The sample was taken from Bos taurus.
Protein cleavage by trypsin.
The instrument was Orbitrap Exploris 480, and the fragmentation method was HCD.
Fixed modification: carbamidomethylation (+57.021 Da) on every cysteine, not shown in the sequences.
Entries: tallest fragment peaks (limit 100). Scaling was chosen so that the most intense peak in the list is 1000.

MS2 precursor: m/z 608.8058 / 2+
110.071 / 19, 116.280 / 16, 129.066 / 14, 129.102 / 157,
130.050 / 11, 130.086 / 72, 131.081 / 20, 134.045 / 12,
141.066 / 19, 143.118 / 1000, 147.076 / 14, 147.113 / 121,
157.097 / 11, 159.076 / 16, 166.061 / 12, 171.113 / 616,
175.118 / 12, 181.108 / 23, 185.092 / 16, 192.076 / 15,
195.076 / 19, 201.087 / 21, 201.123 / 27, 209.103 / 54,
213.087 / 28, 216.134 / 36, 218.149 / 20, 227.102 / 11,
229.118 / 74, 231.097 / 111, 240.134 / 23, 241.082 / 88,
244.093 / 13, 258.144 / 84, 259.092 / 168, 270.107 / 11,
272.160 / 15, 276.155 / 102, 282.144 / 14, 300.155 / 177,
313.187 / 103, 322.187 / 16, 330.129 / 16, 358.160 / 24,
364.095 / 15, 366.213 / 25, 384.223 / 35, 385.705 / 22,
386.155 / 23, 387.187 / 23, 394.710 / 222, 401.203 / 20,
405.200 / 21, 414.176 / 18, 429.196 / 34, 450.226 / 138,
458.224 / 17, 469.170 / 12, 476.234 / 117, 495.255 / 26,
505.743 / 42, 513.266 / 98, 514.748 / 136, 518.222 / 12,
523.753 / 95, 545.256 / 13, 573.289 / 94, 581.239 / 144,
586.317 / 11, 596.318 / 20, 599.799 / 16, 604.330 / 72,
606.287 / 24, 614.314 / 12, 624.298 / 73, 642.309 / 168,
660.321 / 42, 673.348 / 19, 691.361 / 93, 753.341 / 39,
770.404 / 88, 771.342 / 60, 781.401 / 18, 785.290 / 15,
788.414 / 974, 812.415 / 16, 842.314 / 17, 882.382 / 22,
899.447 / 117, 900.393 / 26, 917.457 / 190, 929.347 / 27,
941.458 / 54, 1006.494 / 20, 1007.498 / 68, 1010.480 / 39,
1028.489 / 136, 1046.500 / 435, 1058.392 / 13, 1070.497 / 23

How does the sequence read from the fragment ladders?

With m/z 608.8058 and charge 2+, the precursor has a neutral mass of 1215.597 Da.

y ladder, starting at 19.018 for water plus a proton, read from the C-terminus:
y1 147.113: +128.095 = K
y2 276.155: +129.042 = E
y3 405.200: +129.045 = E
y4 476.234: +71.034 = A
y5 604.330: +128.096 = K
y6 691.361: +87.031 = S
y7 788.414: +97.053 = P
y8 917.457: +129.043 = E
y9 1046.500: +129.043 = E
Last y ion to whole peptide (MH+): 170.10 = possibly A + V, or G + L/I (order not shown)

Here is the b series, read from the N-terminus and starting from a proton (1.007):
b2 171.113: +170.106 = possibly A + V, or G + L/I (order not shown)
b3 300.155: +129.042 = E
b4 429.196: +129.041 = E
b 812.415: +383.219 = a gap, left open
b 941.458: +129.043 = E
b 1070.497: +129.039 = E
From: last b ion; to: whole peptide (MH+ - H2O); difference: 128.10 = K

That gives [170.106 Da]EEPSKAEEK; these steps do not settle the rest.

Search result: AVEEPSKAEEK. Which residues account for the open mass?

170.106: AV, 170.106 by calculation
Whole peptide: calculated 1215.598 Da, measured 1215.597.

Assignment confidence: 0.99
Peaks accounted for: y1-H2O 129.102, y1-NH3 130.086, a2 143.118, y1 147.113, PS-CO internal 157.097, b2 171.113, PS internal 185.092, AE internal 201.087, VE-CO internal 201.123, SK internal 216.134, EP internal 227.102, VE internal 229.118, EE-CO internal 231.097, EE-H2O internal 241.082, y2-H2O 258.144, EE internal 259.092, a3 272.160, y2 276.155, b3-H2O 282.144, b3 300.155, PSK internal 313.187, AEE internal 330.129, VEE internal 358.160, PSKA internal 384.223, y7-H2O++ 385.705, y3-H2O 387.187, y7++ 394.710, a4 401.203, y3 405.200, b4 429.196, y8-H2O++ 450.226, y4-H2O 458.224, y4 476.234, PSKAE internal 513.266, y9-H2O++ 514.748, y9++ 523.753, y10++ 573.289, y5-H2O 586.317, p-H2O++ 599.799, y5 604.330, PSKAEE internal 642.309, y6-H2O 673.348, y6 691.361, y7-H2O 770.404, y7 788.414, b8 812.415, y8-H2O 899.447, y8 917.457, b9 941.458, y9-H2O 1028.489, y9 1046.500, b10 1070.497